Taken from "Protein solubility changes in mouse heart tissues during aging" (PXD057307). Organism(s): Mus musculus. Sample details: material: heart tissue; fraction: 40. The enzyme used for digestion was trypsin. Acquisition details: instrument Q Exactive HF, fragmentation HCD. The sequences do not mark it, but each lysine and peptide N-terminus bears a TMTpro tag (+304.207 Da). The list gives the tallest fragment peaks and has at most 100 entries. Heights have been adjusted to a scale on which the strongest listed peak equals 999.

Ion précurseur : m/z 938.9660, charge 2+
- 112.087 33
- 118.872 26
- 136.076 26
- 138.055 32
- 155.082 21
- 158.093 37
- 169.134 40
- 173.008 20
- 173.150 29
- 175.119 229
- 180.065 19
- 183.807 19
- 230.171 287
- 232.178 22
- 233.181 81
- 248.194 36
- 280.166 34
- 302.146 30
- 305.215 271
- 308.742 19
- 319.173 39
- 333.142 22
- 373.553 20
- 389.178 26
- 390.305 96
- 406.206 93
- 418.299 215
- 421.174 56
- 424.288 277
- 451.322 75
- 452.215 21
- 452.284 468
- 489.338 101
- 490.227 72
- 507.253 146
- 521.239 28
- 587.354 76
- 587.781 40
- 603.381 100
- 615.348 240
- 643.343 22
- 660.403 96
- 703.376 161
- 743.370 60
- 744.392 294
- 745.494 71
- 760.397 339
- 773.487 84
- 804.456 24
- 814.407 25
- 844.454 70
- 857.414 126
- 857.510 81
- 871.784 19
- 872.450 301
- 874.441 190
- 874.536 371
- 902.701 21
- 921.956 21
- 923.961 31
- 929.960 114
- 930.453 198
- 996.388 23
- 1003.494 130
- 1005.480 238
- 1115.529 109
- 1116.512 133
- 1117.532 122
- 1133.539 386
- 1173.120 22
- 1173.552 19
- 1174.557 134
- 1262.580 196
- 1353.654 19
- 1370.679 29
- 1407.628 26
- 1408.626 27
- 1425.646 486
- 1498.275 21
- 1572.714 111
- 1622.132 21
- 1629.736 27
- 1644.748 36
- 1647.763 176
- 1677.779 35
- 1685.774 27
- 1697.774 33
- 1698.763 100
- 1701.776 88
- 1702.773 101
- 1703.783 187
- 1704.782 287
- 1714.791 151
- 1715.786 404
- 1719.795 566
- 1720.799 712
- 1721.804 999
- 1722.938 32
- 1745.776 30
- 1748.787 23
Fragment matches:
175.119	y1
319.173	y3
406.206	y4
507.253	y5
703.376	y7
760.397	y8
874.441	y9
1005.480	y10
1133.539	y11
1262.580	y12
1425.646	y13
452.284	b1
615.348	b2
744.392	b3
872.450	b4
1003.494	b5
1117.532	b6
1174.557	b7
1370.679	b9
158.093	y1-NH3
302.146	y3-NH3
389.178	y4-NH3
490.227	y5-NH3
743.370	y8-NH3
857.414	y9-NH3
1115.529	y11-H2O
1116.512	y11-NH3
1407.628	y13-H2O
1408.626	y13-NH3
1353.654	b9-NH3
1685.774	b13-NH3
424.288	a1
587.354	a2
844.454	a4
929.960	parent-H2O(2+)
930.453	parent-NH3(2+)
155.082	internal GP
333.142	internal TSGS
421.174	internal YEQ
112.087	Imm-R-NH3
136.076	Imm-Y
305.215	whole tag
ID: FYEQMNGPVTSGSR
Assignment confidence: 0.99
Elemental formula: C75[13C]7H126N20[15N]2O26S | Explained intensity: 49% | Backbone bonds with an ion: 11 of 13 | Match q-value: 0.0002 | Source protein: Elongation factor 1-delta (Eef1d, P57776) | Position in protein: 25-38